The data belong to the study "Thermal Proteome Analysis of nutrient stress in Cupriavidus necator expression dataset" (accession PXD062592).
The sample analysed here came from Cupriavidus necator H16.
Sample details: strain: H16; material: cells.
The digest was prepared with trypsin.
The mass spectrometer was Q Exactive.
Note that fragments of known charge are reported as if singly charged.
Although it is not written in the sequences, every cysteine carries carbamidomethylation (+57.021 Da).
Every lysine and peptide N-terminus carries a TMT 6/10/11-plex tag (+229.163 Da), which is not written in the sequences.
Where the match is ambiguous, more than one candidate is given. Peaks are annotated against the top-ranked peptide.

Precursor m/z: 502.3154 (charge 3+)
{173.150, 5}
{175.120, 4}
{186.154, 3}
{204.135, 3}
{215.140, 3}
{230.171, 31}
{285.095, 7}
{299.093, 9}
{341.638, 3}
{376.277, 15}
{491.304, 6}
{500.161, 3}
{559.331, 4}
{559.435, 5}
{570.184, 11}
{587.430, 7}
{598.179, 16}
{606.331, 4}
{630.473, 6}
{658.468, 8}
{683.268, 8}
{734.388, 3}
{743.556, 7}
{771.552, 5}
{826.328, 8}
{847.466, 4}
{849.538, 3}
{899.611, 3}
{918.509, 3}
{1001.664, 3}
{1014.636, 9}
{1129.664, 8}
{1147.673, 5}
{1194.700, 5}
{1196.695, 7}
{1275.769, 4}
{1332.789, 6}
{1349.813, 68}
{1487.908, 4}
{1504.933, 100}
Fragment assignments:
* 230.171 = whole tag
* 376.277 = y1
* 491.304 = y2
* 559.435 = a1
* 587.430 = b1
* 606.331 = y3
* 630.473 = a2
* 658.468 = b2
* 734.388 = y4
* 743.556 = a3
* 771.552 = b3
* 899.611 = b4
* 918.509 = y6
* 1014.636 = b5
* 1129.664 = b6
* 1504.933 = precursor
Candidate peptides:
* KALQDDK, confident
Mods: only the fixed ones
Monoisotopic mass: 1503.9229 Da
Matched intensity: 53%
Bonds covered: 6 of 6
Residues the ladder does not order: none